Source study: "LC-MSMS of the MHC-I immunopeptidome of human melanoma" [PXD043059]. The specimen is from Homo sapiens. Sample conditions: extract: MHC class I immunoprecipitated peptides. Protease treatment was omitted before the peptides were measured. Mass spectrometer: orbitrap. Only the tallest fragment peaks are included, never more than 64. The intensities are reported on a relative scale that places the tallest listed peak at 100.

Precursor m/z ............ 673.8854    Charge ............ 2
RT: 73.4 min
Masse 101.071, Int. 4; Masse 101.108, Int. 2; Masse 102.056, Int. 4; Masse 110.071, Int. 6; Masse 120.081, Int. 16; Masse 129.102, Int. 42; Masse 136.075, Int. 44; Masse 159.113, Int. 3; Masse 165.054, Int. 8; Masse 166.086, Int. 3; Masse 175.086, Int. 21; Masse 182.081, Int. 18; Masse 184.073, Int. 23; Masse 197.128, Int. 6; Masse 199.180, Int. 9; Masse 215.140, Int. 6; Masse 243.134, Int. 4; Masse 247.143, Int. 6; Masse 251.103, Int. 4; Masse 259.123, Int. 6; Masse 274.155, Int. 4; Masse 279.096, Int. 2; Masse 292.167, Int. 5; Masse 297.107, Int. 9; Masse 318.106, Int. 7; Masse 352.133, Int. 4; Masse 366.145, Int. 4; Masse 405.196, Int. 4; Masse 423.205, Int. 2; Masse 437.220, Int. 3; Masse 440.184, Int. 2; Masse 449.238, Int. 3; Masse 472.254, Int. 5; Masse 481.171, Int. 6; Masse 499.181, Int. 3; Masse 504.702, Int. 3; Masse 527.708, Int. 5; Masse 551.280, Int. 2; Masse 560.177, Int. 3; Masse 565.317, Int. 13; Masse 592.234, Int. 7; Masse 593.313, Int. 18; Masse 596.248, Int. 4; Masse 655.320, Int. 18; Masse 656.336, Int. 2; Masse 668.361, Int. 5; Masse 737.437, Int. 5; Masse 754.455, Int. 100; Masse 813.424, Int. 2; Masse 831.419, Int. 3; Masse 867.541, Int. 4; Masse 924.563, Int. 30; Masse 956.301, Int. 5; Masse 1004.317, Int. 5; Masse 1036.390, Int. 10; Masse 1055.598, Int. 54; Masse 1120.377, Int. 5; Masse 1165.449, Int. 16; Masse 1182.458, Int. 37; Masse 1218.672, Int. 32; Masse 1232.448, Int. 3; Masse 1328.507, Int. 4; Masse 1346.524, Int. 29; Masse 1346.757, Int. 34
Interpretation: KYMGIPQIRQL
Confidence in the match: confident, 99%
Lower-ranked matches: none
Modifications: none | Calculated monoisotopic mass: 1345.7540 Da | Error: +1.6 ppm | Bond coverage: 5 of 10 | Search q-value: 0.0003 | Protein: Vacuolar protein sorting-associated protein 53 homolog (VPS53, Q5VIR6) | Protein positions: 190-200 | Observed mass: 1345.756 Da | Order taken from the database: P6-L11
Interpreted peaks:
  754.455 y6+
  1055.598 y9+
  136.075 Imm-Y
  1346.757 prec+
  1218.672 y10+
  924.563 y8+
  593.313 b5+
  565.317 a5+
  292.167 b2+
  737.437 y6-NH3+
  243.134 y2-NH3+
  405.196 b3-H2O+
  867.541 y7+
  352.133 int(YMG)
  101.071 Imm-Q
  274.155 b2-H2O+
  423.205 b3+
  101.108 a1+